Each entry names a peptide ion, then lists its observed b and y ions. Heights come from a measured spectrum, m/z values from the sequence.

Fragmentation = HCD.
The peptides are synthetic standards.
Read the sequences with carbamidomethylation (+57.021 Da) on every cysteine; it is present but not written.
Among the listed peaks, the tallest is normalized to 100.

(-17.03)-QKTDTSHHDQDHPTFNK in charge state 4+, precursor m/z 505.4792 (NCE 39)
147.1128   40 "y1"
240.1343   100 "b2"
261.1557   55 "y2"
303.6659   67 "y5^2"
341.1819   21 "b3"
372.1954   8 "y6^2"
408.2242   46 "y3"
413.5231   9 "y10^3"
456.2089   33 "b4"
459.2094   7 "y11^3"
488.2201   6 "y12^3"
509.2718   62 "y4"
517.2203   16 "b9^2"
521.9027   4 "y13^3"
551.2516   12 "y9^2"
557.2566   6 "b5"
581.2496   9 "b10^2"
593.9276   8 "y15^3"
606.3246   81 "y5"
619.7811   18 "y10^2"
638.7631   28 "b11^2"
644.2886   6 "b6"
688.3105   4 "y11^2"
707.2925   21 "b12^2"
743.3835   5 "y6"
781.3475   24 "b7"
782.3504   10 "y13^2"
918.4064   5 "b8"
1033.4333   7 "b9"
1101.4960   4 "y9"
1276.5189   16 "b11"

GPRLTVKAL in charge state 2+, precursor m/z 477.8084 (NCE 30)
132.1019   11 "y1"
203.1390   28 "y2"
311.1826   3 "b3"
331.2340   10 "y3"
376.7425   10 "b7^2"
412.2610   100 "b8^2"
424.2667   2 "b4"
525.3143   10 "b5"
624.3828   73 "b6"
752.4777   59 "b7"
823.5148   4 "b8"

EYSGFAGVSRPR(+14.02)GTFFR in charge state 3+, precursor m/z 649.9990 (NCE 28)
175.1190   29 "y1"
293.1132   27 "b2"
447.7509   21 "y7^2"
627.3250   5 "y5"
647.3624   23 "y11^2"
682.8809   33 "y12^2"
756.4152   13 "y13^2"
784.9258   24 "y14^2"
813.9048   7 "b15^2"
828.4419   100 "y15^2"
887.4390   26 "b16^2"

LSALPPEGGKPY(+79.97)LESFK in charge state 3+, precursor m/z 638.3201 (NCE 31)
147.1128   3 "y1"
201.1234   7 "b2"
272.1605   10 "b3"
294.1812   2 "y2"
381.2133   3 "y3"
385.2445   2 "b4"
482.2148   1 "y7^2"
603.2838   2 "y10^2"
667.8051   1 "y11^2"
716.3314   17 "y12^2"
764.8578   100 "y13^2"
821.3998   5 "y14^2"
856.9184   2 "y15^2"
900.4344   5 "y16^2"
963.4223   6 "y7"
1205.5602   2 "y10"
1431.6555   2 "y12"

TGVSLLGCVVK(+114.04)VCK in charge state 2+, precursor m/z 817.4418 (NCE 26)
147.1128   3 "y1"
159.0764   2 "b2"
258.1448   6 "b3"
307.1435   17 "y2"
345.1768   7 "b4"
406.2119   13 "y3"
458.2609   13 "b5"
532.2730   2 "y8^2"
571.3450   14 "b6"
588.8150   4 "y9^2"
628.3665   2 "b7"
645.3571   4 "y10^2"
648.3497   18 "y4"
688.8730   20 "y11^2"
738.4073   5 "y12^2"
744.3891   1 "b13^2"
747.4182   14 "y5"
766.9180   3 "y13^2"
788.3971   2 "b8"
846.4866   10 "y6"
887.4655   6 "b9"
986.5339   7 "b10"
1006.5172   21 "y7"
1063.5387   100 "y8"
1176.6228   44 "y9"
1228.6719   6 "b11"
1289.7068   8 "y10"
1327.7402   6 "b12"
1376.7389   13 "y11"

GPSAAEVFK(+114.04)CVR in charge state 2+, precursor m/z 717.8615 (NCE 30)
155.0815   19 "b2"
175.1190   17 "y1"
242.1135   30 "b3"
274.1874   6 "y2"
313.1506   14 "b4"
384.1878   16 "b5"
434.2180   25 "y3"
461.7500   2 "y6^2"
513.2303   11 "b6"
526.2713   2 "y7^2"
561.7899   3 "y8^2"
597.3084   5 "y9^2"
612.2988   11 "b7"
640.8244   4 "y10^2"
676.3559   35 "y4"
689.3508   36 "y11^2"
759.3672   4 "b8"
823.4243   100 "y5"
922.4927   64 "y6"
1001.5051   4 "b9"
1051.5353   75 "y7"
1122.5724   74 "y8"
1193.6095   22 "y9"
1280.6416   27 "y10"

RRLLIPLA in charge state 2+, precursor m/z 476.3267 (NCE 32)
203.1390   13 "y2"
270.1924   21 "b4^2"
300.1918   90 "y3"
313.2095   3 "b2"
326.7345   56 "b5^2"
375.2609   100 "b6^2"
413.2758   6 "y4"
426.2935   2 "b3"
431.8029   66 "b7^2"
539.3776   16 "b4"
652.4617   48 "b5"
749.5145   3 "b6"
795.5451   3 "y7"

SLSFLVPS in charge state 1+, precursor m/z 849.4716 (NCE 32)
201.1234   41 "b2"
203.1026   91 "y2"
288.1554   50 "b3"
302.1711   26 "y3"
435.2238   91 "b4"
548.3079   100 "b5"
647.3763   18 "b6"

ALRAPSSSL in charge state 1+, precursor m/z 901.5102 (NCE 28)
185.1284   6 "b2"
341.2296   58 "b3"
412.2667   48 "b4"
490.2508   100 "y5"
561.2878   36 "y6"
596.3515   10 "b6"
683.3835   8 "b7"
717.3890   12 "y7"
770.4155   26 "b8"

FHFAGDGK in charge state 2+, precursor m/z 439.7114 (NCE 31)
147.1128   9 "y1"
204.1343   62 "y2"
285.1346   100 "b2"
319.1612   15 "y3"
366.1772   38 "y7^2"
376.1827   24 "y4"
432.2030   19 "b3"
447.2198   24 "y5"
594.2882   51 "y6"

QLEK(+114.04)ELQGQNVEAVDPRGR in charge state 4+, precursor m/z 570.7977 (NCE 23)
242.1499   8 "b2"
243.1508   100 "y4^2"
350.1985   1 "y6^2"
371.1925   3 "b3"
371.6901   1 "b5^2"
385.7170   7 "y7^2"
414.2180   5 "y11^3"
428.2322   5 "b6^2"
433.2251   7 "y12^3"
450.2383   28 "y8^2"
475.9113   10 "y13^3"
485.2943   11 "y4"
492.2614   3 "b7^2"
499.7725   17 "y9^2"
513.6060   9 "y14^3"
520.7722   3 "b8^2"
556.6202   4 "y15^3"
556.7940   46 "y10^2"
584.8015   2 "b9^2"
613.3304   2 "b4"
620.8233   15 "y11^2"
637.3328   13 "y16^3"
641.8229   3 "b10^2"
649.3340   93 "y12^2"
680.3470   22 "y17^3"
713.3633   30 "y13^2"
718.0417   6 "y18^3"
742.3730   3 "b5"
755.8784   3 "b12^2"
769.9053   4 "y14^2"
791.3970   2 "b13^2"
834.4266   3 "y15^2"
855.4570   5 "b6"
898.4447   11 "b15^2"

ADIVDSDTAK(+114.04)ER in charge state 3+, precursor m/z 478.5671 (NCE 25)
175.1190   6 "y1"
187.0713   34 "b2"
273.6534   3 "y3^2"
300.1554   27 "b3"
304.1616   18 "y2"
309.1719   4 "y4^2"
359.6957   10 "y5^2"
399.2238   6 "b4"
417.2092   6 "y6^2"
460.7253   23 "y7^2"
514.2507   2 "b5"
518.2387   70 "y8^2"
546.2994   39 "y3"
567.7729   100 "y9^2"
617.3365   37 "y4"
624.3149   47 "y10^2"
681.8284   17 "y11^2"
716.3098   2 "b7"
718.3842   27 "y5"
817.3574   2 "b8"
833.4112   18 "y6"
920.4432   28 "y7"
1035.4701   50 "y8"
1134.5386   7 "y9"

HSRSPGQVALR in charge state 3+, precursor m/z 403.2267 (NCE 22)
175.1190   7 "y1"
225.0982   3 "b2"
229.6579   2 "y4^2"
234.6193   5 "b4^2"
283.1457   1 "b5^2"
288.2030   2 "y2"
311.6564   6 "b6^2"
359.2401   17 "y3"
370.7243   2 "y7^2"
375.6857   22 "b7^2"
425.2199   12 "b8^2"
458.3085   16 "y4"
460.7385   14 "b9^2"
492.2909   12 "y9^2"
517.2805   6 "b10^2"
535.8069   100 "y10^2"
586.3671   3 "y5"
622.3056   3 "b6"
643.3886   2 "y6"
740.4413   3 "y7"
750.3641   3 "b7"

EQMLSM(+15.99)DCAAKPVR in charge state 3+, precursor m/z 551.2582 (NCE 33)
175.1190   11 "y1"
258.1085   19 "b2"
371.2401   39 "y3"
389.1489   4 "b3"
401.2236   13 "y7^2"
458.7371   13 "y8^2"
499.3351   11 "y4"
532.2548   20 "y9^2"
570.3722   15 "y5"
575.7708   100 "y10^2"
632.3129   38 "y11^2"
641.4093   12 "y6"
697.8331   22 "y12^2"
801.4399   12 "y7"
916.4669   17 "y8"
1063.5023   2 "y9"
1150.5343   6 "y10"